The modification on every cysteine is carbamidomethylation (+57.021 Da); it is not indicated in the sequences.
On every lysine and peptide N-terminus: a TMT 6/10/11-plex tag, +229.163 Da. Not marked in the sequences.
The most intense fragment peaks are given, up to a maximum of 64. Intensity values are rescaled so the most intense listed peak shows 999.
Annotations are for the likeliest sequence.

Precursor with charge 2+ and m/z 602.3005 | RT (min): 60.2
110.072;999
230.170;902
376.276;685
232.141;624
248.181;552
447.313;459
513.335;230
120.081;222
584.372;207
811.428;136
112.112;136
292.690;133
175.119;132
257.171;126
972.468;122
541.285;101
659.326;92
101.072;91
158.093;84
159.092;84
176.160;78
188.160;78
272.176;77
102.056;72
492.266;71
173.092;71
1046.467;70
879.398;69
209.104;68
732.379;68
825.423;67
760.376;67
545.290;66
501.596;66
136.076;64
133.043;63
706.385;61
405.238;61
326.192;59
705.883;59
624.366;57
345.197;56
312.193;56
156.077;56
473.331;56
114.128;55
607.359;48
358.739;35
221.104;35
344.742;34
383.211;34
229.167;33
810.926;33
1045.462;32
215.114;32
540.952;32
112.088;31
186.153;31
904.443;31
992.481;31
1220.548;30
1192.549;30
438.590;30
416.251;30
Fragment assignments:
| m/z | ion |
|---|---|
| 175.119 | y1+ |
| 232.141 | y2+ |
| 416.251 | b1+ |
| 545.290 | b2+ |
| 659.326 | b3+ |
| 760.376 | b4+ |
| 972.468 | b6+ |
| 158.093 | y1-NH3+ |
| 215.114 | y2-NH3+ |
| 102.056 | immonium E |
| 112.088 | immonium R-NH3 |
| 159.092 | immonium W |
| 230.170 | cleaved tag |
Assignment: WENTPN[Deamidated]GR (prob. 0.99)
Mods: deamidation on N6
Formula: C49[13C]4H79N14[15N]O17
Precursor mass error: -1.5 ppm
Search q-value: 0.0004
Source protein: Polymeric immunoglobulin receptor (PIGR, A0ABI7W8F2)
Location: 386-393
Taxon: Felis catus

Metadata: Origin (species): Felis catus. Recorded for this sample: material: serum. Protein cleavage by trypsin. Measurements were performed with Q Exactive as the instrument.